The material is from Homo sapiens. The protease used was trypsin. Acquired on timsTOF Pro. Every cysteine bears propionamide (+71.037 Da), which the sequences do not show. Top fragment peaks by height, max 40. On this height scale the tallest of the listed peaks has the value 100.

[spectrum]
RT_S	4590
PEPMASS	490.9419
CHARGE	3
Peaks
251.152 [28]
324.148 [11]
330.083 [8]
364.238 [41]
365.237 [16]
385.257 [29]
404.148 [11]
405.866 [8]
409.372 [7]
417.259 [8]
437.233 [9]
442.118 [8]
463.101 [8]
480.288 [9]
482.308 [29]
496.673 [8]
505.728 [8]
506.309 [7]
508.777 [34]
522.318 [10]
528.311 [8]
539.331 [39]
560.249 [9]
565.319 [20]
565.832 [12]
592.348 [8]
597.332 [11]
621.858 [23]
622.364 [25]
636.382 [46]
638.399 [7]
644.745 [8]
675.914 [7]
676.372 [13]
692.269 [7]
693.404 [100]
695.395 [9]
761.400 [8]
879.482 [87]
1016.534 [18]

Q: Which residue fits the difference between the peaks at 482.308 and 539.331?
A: gap=57.023; residue=glycine (G); residue mass=57.021

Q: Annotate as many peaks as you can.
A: 385.257 y(3); 482.308 y(4); 539.331 y(5); 636.382 y(6); 693.404 y(7); 879.482 y(8); 1016.534 y(9); 508.777 y(9)^2+; 565.319 y(10)^2+; 621.858 y(11)^2+; 592.348 b(5); 676.372 y(7)-17; 251.152 internal LH; 324.148 internal HW; 622.364 y(11)^2+ M+1

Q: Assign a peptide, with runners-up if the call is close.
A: DLLLHWGPGPPIR
Estimated confidence: fairly high, 90%

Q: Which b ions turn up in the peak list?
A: b5.